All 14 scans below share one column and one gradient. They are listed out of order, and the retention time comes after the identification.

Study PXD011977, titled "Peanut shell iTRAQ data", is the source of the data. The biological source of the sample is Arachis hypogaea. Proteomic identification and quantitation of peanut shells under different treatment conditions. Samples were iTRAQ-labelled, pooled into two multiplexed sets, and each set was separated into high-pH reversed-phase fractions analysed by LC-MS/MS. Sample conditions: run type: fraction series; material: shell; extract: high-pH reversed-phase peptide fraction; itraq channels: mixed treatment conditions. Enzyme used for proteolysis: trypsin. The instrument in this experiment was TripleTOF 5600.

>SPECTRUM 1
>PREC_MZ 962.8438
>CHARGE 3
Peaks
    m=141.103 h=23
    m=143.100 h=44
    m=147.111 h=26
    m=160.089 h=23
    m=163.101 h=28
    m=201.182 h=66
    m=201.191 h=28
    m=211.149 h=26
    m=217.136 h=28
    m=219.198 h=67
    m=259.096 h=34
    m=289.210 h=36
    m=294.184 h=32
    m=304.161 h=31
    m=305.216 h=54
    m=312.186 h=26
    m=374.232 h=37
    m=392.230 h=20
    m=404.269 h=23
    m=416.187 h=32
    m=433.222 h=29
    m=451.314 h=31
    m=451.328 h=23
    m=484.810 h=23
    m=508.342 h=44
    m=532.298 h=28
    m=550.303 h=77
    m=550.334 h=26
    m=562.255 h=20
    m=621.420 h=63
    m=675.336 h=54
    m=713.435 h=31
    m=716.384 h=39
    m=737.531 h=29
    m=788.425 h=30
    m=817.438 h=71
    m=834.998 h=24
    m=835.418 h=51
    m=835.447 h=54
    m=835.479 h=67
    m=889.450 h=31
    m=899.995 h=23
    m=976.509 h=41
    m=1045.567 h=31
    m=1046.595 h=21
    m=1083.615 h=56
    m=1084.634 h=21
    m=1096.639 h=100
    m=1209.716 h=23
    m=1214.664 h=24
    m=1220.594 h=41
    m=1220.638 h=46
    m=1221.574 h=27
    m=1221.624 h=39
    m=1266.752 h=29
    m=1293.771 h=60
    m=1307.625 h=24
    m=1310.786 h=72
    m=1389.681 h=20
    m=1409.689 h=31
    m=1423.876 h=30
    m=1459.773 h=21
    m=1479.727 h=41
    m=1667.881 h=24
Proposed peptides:
  [+304.2054]-SSAPSTPITSSSATSPFSTILEEER [0.99]
Explained peaks: [(304.161, "y2"), (532.298, "b3-H2O"), (550.303, "b3"), (562.255, "y4"), (675.336, "y5"), (716.384, "b5-H2O"), (788.425, "y6"), (817.438, "b6-H2O"), (835.447, "b6"), (889.450, "y7"), (976.509, "y8"), (1045.567, "b8"), (1220.594, "y10"), (1307.625, "y11"), (1479.727, "y13")]
Eluted at 37.6 min

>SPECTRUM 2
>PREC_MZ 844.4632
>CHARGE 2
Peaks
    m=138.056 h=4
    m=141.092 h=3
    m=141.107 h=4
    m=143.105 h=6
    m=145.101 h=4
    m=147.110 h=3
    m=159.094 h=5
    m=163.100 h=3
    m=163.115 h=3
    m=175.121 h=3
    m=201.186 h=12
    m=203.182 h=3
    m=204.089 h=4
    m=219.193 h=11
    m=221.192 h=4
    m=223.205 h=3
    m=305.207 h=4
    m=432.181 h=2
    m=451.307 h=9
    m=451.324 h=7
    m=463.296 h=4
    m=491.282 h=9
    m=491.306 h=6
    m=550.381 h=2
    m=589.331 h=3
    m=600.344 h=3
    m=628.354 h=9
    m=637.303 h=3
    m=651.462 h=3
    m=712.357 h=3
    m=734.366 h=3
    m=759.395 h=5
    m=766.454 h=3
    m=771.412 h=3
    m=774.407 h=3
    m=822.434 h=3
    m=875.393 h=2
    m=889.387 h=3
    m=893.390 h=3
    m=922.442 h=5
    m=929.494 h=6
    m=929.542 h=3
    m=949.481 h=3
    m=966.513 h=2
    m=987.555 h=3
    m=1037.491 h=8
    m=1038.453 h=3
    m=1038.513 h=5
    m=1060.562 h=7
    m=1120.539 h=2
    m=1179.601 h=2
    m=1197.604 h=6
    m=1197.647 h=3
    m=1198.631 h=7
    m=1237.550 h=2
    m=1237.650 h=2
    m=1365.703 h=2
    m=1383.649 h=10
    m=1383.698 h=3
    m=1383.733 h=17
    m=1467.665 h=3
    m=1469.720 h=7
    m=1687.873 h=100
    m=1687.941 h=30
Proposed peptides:
  [+304.2054]-WHMYDTVK[+304.2054] [0.99]
Explained peaks: [(159.094, "imm W"), (451.324, "y1"), (463.296, "a1"), (491.282, "b1"), (550.381, "y2"), (628.354, "b2"), (759.395, "b3"), (766.454, "y4"), (922.442, "b4"), (929.542, "y5"), (1037.491, "b5"), (1060.562, "y6"), (1120.539, "b6-H2O"), (1179.601, "y7-H2O"), (1197.604, "y7")]
Eluted at 16.7 min

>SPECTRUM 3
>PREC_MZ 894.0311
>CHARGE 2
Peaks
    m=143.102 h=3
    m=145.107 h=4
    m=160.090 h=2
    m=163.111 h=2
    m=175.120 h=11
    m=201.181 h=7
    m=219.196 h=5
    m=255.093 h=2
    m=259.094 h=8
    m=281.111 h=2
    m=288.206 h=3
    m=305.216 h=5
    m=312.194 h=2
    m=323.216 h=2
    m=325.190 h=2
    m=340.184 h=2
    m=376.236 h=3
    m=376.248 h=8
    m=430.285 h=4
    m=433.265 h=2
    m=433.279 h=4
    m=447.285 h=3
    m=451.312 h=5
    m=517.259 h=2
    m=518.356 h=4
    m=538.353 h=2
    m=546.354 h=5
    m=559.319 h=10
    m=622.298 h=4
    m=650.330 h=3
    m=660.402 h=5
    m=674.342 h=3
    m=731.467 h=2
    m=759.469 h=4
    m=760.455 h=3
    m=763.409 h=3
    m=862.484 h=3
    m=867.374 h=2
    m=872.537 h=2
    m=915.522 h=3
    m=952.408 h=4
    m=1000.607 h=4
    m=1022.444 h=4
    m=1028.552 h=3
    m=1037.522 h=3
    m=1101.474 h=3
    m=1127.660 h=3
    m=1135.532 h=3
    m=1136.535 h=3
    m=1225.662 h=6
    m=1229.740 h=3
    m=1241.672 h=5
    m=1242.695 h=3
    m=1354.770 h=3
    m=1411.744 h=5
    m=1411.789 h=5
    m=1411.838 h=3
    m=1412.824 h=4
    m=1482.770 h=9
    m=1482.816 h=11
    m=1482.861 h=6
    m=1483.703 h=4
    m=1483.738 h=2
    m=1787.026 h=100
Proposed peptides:
  [+304.2054]-AGINVIQIDEAALR [0.99]
Explained peaks: [(175.120, "y1"), (288.206, "y2"), (376.248, "b1"), (430.285, "y4"), (433.265, "b2"), (518.356, "a3"), (546.354, "b3"), (559.319, "y5"), (660.402, "b4"), (674.342, "y6"), (731.467, "a5"), (759.469, "b5"), (872.537, "b6"), (1000.607, "b7"), (1127.660, "y10"), (1241.672, "y11"), (1354.770, "y12"), (1411.789, "y13"), (1482.816, "b12-NH3"), (1787.026, "parent")]
Likely interfering peptide: [+304.2054]-EESLVFTLQFDR, charge 2, m/z 894.49; its peaks: b3 650.330, b4 763.409, b5 862.484, y10 1225.662
Eluted at 46.2 min

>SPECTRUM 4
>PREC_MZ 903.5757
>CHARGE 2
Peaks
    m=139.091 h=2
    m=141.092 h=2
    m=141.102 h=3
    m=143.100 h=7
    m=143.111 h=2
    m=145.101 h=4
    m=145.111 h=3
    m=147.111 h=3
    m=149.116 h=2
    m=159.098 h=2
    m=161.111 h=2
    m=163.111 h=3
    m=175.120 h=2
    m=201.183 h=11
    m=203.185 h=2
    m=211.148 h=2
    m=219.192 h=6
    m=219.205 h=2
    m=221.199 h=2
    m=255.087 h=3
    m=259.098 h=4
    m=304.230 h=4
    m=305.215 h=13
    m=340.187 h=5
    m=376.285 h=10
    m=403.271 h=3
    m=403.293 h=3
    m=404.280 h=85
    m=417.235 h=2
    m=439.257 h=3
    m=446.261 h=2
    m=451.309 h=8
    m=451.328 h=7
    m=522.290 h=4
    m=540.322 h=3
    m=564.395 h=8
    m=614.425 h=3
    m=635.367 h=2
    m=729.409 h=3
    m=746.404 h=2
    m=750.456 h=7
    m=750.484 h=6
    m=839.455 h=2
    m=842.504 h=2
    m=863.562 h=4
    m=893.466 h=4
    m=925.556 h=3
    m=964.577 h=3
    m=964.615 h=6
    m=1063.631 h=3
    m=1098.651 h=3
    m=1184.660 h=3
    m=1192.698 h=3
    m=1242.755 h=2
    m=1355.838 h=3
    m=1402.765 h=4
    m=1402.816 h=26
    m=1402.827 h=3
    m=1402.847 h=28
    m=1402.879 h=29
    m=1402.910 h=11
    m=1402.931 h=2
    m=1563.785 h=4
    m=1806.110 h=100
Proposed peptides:
  [+304.2054]-VPIEVTIGELK[+304.2054] [0.99]
Explained peaks: [(340.187, "int. PIE"), (376.285, "a1"), (404.280, "b1"), (439.257, "int. PIEV"), (451.309, "y1"), (564.395, "y2"), (614.425, "b3"), (750.456, "y4"), (863.562, "y5"), (925.556, "b6-H2O"), (964.615, "y6"), (1192.698, "y8"), (1402.847, "y10"), (1806.110, "parent")]
Eluted at 35.6 min

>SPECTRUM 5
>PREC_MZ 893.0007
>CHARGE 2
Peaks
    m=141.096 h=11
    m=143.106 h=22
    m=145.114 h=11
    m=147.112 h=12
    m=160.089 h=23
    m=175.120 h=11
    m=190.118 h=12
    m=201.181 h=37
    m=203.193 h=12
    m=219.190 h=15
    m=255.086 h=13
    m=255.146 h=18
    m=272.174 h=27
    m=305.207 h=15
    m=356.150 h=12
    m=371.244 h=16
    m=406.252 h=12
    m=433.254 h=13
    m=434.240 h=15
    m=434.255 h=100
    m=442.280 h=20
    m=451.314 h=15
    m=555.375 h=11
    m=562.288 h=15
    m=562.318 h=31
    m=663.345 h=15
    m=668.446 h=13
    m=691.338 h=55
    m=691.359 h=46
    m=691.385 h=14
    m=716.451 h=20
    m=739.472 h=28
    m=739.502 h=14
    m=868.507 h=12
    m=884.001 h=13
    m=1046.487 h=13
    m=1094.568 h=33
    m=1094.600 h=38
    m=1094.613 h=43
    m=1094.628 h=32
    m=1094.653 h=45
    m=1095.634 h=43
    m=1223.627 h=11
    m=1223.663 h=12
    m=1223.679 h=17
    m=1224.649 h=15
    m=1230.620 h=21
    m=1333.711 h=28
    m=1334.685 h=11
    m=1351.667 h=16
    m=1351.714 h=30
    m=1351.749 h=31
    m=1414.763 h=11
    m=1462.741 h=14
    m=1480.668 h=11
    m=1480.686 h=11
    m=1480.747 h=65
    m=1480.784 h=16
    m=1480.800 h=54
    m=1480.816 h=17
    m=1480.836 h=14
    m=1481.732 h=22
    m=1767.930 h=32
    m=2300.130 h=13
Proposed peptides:
  [+304.2054]-EQEPEEALIAVPR [0.99]
Explained peaks: [(175.120, "y1"), (255.146, "y2-NH3"), (272.174, "y2"), (371.244, "y3"), (406.252, "a1"), (434.255, "b1"), (442.280, "y4"), (562.318, "b2"), (668.446, "y6"), (691.359, "b3"), (739.472, "y7"), (1046.487, "b6"), (1094.613, "y10"), (1223.663, "y11"), (1230.620, "b8"), (1333.711, "y12-H2O"), (1334.685, "y12-NH3"), (1351.714, "y12"), (1414.763, "b10")]
Eluted at 22.0 min

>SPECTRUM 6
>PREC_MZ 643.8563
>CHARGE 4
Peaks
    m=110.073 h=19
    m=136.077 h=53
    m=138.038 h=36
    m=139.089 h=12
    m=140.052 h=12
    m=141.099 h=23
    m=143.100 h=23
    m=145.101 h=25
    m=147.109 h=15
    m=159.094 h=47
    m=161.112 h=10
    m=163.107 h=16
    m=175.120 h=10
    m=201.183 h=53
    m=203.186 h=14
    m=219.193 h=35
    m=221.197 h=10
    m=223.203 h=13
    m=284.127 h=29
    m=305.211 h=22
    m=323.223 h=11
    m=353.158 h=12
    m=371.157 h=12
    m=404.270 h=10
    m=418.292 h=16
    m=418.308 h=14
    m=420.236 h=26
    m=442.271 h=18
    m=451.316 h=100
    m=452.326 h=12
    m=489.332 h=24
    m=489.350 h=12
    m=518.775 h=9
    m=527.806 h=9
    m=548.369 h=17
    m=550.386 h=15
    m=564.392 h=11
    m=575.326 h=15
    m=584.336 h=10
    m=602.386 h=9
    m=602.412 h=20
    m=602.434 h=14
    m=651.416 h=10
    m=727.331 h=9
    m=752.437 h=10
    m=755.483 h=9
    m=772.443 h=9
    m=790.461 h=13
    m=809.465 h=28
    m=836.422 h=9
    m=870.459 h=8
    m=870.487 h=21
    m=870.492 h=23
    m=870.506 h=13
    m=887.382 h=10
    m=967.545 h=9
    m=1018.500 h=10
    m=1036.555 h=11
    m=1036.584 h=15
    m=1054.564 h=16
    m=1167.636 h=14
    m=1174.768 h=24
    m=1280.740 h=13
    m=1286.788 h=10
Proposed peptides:
  [+304.2054]-HLSLDPSIIPADSLGSDVK[+304.2054] [0.99]
Explained peaks: [(110.073, "imm H"), (305.211, "intact tag"), (371.157, "int. PADS"), (442.271, "b1"), (451.316, "y1"), (550.386, "y2"), (575.326, "b8-H2O^2"), (584.336, "b8^2"), (752.437, "y4"), (755.483, "b4"), (809.465, "y5"), (870.492, "b5"), (967.545, "b6"), (1036.584, "b7-H2O"), (1054.564, "b7"), (1280.740, "b9")]
Eluted at 29.6 min

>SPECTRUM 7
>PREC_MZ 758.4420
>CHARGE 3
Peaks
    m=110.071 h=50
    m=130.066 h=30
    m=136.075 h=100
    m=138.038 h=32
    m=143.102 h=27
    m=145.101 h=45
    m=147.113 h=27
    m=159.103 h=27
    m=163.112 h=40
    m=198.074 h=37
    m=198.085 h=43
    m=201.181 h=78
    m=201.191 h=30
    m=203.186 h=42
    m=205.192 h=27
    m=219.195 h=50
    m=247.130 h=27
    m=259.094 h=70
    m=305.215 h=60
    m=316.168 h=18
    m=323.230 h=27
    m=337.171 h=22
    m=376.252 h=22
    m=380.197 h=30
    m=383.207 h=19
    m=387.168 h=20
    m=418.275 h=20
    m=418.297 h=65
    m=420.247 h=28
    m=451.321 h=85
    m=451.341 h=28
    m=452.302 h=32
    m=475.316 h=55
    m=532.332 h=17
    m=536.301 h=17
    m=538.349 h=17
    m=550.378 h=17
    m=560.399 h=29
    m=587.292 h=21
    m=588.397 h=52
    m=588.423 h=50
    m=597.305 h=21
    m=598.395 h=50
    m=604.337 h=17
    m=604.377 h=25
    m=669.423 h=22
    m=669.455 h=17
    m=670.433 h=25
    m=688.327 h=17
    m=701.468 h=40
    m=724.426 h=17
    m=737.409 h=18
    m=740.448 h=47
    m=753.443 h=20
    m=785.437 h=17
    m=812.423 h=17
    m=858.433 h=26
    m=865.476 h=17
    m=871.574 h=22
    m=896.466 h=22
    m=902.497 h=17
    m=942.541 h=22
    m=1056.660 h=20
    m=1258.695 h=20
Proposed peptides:
  [+304.2054]-IGLIGLGQSTSTTAAFK[+304.2054] [0.99]
Explained peaks: [(418.297, "b1"), (451.321, "y1"), (475.316, "b2"), (560.399, "a3"), (588.397, "b3"), (598.395, "y2"), (669.423, "y3"), (740.448, "y4"), (942.541, "y6"), (1056.660, "b8")]
Eluted at 38.0 min

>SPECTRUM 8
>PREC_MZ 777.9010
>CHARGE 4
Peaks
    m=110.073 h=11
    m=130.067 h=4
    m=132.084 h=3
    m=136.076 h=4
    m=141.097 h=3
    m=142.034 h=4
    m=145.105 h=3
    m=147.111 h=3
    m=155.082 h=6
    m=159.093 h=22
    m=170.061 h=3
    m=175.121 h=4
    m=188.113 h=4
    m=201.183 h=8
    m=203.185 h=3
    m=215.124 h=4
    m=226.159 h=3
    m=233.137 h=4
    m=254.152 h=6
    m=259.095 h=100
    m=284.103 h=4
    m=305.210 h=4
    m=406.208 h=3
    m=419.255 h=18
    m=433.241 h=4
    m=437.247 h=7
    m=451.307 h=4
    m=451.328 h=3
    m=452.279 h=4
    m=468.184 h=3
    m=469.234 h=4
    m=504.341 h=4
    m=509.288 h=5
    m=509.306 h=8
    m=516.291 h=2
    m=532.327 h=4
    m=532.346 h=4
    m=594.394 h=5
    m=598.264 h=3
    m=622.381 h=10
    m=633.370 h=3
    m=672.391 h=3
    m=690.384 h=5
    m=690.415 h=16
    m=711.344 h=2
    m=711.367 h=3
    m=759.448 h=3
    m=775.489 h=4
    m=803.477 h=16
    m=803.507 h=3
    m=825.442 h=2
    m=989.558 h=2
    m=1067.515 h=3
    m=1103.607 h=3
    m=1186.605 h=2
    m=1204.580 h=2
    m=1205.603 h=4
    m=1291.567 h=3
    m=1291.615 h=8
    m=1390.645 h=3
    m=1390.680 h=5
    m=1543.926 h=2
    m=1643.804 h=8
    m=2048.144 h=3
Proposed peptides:
  [+304.2054]-NLTGIWNFTNPGVVSHNEILEMYR [0.99]
Explained peaks: [(110.073, "imm H"), (136.076, "imm Y"), (159.093, "imm W"), (175.121, "y1"), (254.152, "int. PGV"), (305.210, "intact tag"), (419.255, "b1"), (468.184, "int. SHNE"), (504.341, "a2"), (532.346, "b2"), (598.264, "y4"), (672.391, "b4-H2O"), (690.415, "b4"), (711.344, "y5"), (803.507, "b5"), (989.558, "b6"), (1067.515, "y8"), (1103.607, "b7"), (1204.580, "y9"), (1291.615, "y10"), (1390.680, "y11"), (1643.804, "y14")]
Eluted at 50.1 min

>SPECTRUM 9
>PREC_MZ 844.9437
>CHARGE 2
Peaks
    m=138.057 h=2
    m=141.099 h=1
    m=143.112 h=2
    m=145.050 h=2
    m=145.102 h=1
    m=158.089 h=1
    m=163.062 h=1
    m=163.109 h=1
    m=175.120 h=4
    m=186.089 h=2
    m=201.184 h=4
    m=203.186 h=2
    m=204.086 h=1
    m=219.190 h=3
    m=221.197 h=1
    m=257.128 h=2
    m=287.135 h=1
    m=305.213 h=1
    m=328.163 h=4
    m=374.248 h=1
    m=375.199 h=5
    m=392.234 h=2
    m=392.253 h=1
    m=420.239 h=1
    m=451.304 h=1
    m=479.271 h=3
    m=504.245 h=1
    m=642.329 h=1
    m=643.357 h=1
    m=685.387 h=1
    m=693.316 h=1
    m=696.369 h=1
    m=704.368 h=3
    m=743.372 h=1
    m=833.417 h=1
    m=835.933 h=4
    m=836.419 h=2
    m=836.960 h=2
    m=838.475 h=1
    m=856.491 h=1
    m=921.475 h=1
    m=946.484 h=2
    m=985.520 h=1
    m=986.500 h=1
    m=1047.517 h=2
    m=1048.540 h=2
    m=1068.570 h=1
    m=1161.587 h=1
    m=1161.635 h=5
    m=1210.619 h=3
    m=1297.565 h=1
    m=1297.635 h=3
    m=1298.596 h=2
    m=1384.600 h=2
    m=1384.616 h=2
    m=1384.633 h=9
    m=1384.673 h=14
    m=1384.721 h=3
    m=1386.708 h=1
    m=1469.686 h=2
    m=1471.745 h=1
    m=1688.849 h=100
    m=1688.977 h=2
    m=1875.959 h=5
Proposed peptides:
  [+304.2054]-SSYTIETVEAER [0.99]
Explained peaks: [(158.089, "y1-NH3"), (175.120, "y1"), (287.135, "y2-NH3"), (305.213, "intact tag"), (375.199, "y3"), (392.253, "b1"), (479.271, "b2"), (504.245, "y4"), (642.329, "b3"), (704.368, "y6"), (833.417, "y7"), (835.933, "parent-H2O^2"), (836.419, "parent-NH3^2"), (838.475, "b5-H2O"), (856.491, "b5"), (946.484, "y8"), (985.520, "b6"), (1047.517, "y9"), (1068.570, "b7-H2O"), (1210.619, "y10"), (1297.635, "y11")]
Eluted at 16.0 min

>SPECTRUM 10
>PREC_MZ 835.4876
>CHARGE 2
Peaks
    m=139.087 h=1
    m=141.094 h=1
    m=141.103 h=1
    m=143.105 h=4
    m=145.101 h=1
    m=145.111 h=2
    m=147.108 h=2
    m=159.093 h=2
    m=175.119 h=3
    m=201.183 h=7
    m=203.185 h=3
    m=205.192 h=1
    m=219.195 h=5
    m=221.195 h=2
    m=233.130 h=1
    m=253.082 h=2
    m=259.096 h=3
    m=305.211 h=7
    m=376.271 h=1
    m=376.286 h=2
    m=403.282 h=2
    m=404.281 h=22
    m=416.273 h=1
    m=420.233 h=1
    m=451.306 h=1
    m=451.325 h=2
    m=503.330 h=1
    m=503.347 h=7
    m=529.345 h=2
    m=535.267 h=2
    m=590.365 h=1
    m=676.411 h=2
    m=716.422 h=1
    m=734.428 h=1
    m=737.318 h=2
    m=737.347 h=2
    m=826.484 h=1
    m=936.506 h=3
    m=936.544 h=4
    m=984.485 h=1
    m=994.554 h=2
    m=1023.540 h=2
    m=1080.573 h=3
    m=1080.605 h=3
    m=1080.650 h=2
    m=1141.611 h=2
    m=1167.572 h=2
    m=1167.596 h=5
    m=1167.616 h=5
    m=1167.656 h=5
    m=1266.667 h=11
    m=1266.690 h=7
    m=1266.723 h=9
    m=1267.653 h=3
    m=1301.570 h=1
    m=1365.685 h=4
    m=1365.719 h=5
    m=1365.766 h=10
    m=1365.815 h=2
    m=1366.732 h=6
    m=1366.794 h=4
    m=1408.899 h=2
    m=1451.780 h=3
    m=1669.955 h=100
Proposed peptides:
  [+304.2054]-VVSGSPYFLGAIR [0.99]
Explained peaks: [(175.119, "y1"), (305.211, "intact tag"), (376.286, "a1"), (404.281, "b1"), (503.347, "b2"), (529.345, "y5"), (676.411, "y6"), (716.422, "b5-H2O"), (734.428, "b5"), (826.484, "parent-H2O^2"), (936.544, "y8"), (994.554, "b7"), (1080.573, "y10"), (1141.611, "b8"), (1167.616, "y11"), (1266.690, "y12"), (1669.955, "parent")]
Eluted at 33.5 min

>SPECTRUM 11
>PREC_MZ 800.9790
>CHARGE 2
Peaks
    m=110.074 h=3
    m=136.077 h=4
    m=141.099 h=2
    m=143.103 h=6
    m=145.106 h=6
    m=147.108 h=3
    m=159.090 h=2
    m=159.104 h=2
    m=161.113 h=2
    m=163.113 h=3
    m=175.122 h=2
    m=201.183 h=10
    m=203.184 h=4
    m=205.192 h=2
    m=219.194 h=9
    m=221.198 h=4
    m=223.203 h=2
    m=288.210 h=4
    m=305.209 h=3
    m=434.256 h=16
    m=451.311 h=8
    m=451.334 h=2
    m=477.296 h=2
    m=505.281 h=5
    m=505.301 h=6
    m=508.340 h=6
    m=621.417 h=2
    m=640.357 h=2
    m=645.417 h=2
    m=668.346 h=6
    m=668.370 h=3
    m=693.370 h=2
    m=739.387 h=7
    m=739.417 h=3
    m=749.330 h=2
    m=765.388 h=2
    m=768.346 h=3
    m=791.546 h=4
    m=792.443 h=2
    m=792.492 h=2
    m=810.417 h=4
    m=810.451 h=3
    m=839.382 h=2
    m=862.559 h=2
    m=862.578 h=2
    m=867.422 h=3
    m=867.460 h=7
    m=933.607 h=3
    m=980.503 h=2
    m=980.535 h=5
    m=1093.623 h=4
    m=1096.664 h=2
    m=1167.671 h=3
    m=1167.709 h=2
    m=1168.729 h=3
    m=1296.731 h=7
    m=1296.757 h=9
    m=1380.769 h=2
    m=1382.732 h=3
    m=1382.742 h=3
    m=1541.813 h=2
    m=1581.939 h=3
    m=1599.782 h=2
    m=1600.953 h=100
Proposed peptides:
  [+304.2054]-EAYAAGLLGK[+304.2054] [0.99]
Explained peaks: [(136.077, "imm Y"), (434.256, "b1"), (451.311, "y1"), (477.296, "a2"), (505.301, "b2"), (508.340, "y2"), (621.417, "y3"), (640.357, "a3"), (668.346, "b3"), (739.387, "b4"), (810.417, "b5"), (862.559, "y6"), (867.460, "b6"), (933.607, "y7"), (980.535, "b7"), (1093.623, "b8"), (1096.664, "y8"), (1167.709, "y9"), (1600.953, "parent")]
Eluted at 26.6 min

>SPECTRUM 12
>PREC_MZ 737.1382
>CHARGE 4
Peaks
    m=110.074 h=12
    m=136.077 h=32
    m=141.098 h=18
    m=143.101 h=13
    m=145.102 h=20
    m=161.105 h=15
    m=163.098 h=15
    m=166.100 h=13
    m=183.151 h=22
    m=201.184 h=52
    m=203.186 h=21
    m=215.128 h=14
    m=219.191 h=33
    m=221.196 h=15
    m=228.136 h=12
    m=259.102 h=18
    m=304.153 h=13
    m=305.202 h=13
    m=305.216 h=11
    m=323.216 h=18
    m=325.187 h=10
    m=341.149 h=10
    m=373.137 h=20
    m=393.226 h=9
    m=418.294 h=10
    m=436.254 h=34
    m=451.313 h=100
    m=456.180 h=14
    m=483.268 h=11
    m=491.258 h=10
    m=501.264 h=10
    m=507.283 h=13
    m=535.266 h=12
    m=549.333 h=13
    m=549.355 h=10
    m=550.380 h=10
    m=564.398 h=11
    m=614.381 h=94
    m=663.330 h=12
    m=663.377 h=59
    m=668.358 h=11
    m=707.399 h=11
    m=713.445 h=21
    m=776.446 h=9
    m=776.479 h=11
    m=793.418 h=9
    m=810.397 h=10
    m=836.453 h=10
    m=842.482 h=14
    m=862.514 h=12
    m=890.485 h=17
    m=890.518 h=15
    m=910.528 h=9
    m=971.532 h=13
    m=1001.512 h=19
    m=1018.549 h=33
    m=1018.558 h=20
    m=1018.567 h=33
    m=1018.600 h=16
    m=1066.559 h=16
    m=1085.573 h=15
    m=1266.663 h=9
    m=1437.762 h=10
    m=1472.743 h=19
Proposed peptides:
  [+304.2054]-MLNLNQPINASSTTANEEVYK[+304.2054] [0.99]
Explained peaks: [(136.077, "imm Y"), (325.187, "int. PIN"), (373.137, "int. NEE"), (436.254, "b1"), (451.313, "y1"), (549.333, "b2"), (614.381, "y2"), (663.377, "b3"), (713.445, "y3"), (776.479, "b4"), (793.418, "y12-H2O^2"), (842.482, "y4"), (862.514, "a5"), (890.518, "b5"), (971.532, "y5"), (1018.567, "b6"), (1085.573, "y6")]
Eluted at 27.4 min

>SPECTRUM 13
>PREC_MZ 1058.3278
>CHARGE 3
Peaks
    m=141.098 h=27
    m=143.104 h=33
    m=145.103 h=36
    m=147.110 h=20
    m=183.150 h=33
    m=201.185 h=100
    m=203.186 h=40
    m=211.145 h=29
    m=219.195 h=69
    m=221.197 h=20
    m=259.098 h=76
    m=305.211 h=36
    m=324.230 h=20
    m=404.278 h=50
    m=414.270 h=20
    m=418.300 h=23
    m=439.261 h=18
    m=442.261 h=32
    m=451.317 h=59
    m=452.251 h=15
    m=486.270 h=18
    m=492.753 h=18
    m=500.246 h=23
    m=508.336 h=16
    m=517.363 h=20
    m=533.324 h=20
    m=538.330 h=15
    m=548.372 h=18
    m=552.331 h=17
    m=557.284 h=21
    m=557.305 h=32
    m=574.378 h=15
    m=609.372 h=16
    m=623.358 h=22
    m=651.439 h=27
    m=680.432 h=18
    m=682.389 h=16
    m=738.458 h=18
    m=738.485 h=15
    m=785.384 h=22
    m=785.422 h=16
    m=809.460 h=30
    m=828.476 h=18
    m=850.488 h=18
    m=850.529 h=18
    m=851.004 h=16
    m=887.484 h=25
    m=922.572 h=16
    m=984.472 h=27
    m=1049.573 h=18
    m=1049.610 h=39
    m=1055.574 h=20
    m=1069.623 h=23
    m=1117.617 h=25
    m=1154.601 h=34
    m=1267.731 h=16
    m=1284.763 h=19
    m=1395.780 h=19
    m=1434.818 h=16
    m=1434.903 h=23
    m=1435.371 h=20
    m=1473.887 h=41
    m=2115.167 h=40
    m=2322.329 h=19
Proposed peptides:
  [+304.2054]-HDLDAQVALK[+304.2054]PLIDLALSLSK[+304.2054] [0.99]
Explained peaks: [(305.211, "intact tag"), (414.270, "a1"), (442.261, "b1"), (451.317, "y1"), (492.753, "b6^2"), (557.305, "b2"), (651.439, "y3"), (680.432, "y10-NH3^2"), (738.458, "y4"), (785.422, "b4"), (850.488, "b10^2"), (922.572, "y6"), (1069.623, "b14^2"), (1154.601, "b8"), (1473.887, "y11"), (2322.329, "b16")]
Eluted at 57.4 min

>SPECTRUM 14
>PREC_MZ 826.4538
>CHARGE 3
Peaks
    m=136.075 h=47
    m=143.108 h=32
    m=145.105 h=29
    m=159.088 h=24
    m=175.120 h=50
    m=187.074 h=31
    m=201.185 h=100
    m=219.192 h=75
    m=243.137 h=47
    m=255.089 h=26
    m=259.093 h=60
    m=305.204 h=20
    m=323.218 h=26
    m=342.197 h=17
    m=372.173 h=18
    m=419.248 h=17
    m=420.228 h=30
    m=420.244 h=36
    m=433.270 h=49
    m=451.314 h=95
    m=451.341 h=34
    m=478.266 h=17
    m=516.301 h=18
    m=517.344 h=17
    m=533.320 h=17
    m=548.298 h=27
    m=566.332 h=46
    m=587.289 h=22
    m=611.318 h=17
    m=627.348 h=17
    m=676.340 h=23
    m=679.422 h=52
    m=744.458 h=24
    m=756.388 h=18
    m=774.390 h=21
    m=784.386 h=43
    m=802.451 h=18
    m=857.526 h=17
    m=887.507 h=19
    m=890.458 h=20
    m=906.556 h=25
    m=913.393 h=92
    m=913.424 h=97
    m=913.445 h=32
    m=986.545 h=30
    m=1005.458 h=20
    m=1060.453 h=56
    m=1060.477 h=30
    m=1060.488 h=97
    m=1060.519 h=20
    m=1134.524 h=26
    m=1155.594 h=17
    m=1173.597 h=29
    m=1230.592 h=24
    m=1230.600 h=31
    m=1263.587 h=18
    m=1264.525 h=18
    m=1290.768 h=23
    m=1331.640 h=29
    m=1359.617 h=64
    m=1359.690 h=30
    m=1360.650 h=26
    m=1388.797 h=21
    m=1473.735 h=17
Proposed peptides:
  [+304.2054]-DGSGYEFLGEIVVQLDK[+304.2054] [0.99]
Explained peaks: [(136.075, "imm Y"), (420.244, "b1"), (451.314, "y1"), (679.422, "y3"), (784.386, "b5"), (906.556, "y5"), (913.424, "b6"), (1060.488, "b7"), (1230.592, "b9"), (1331.640, "a10"), (1359.617, "b10")]
Eluted at 55.3 min